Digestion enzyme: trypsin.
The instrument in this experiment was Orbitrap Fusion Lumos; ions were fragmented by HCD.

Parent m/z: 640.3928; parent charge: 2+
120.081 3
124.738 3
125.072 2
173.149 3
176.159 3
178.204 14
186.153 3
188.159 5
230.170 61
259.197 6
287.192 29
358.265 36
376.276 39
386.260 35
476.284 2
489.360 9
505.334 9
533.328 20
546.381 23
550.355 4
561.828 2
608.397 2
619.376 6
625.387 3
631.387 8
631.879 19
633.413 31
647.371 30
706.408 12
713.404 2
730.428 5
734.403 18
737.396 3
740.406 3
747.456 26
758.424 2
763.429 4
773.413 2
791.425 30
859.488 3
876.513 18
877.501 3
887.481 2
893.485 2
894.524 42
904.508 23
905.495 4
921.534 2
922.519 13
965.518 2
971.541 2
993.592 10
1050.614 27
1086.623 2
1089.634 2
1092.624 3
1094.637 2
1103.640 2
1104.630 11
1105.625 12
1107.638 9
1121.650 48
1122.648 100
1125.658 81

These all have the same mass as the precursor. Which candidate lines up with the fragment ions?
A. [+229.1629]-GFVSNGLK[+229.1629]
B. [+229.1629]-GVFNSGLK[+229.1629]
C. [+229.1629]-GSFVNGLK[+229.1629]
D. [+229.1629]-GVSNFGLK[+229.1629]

The answer is B.

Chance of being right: 0.99
Peak assignments: 376.276 y1 | 489.360 y2 | 546.381 y3 | 633.413 y4 | 747.456 y5 | 894.524 y6 | 993.592 y7 | 287.192 b1 | 386.260 b2 | 533.328 b3 | 647.371 b4 | 734.403 b5 | 791.425 b6 | 904.508 b7 | 730.428 y5-NH3 | 876.513 y6-H2O | 877.501 y6-NH3 | 773.413 b6-H2O | 887.481 b7-NH3 | 259.197 a1 | 358.265 a2 | 505.334 a3 | 619.376 a4 | 706.408 a5 | 763.429 a6 | 631.387 p-H2O 2+ | 631.879 p-NH3 2+ | 120.081 imm F | 230.170 whole tag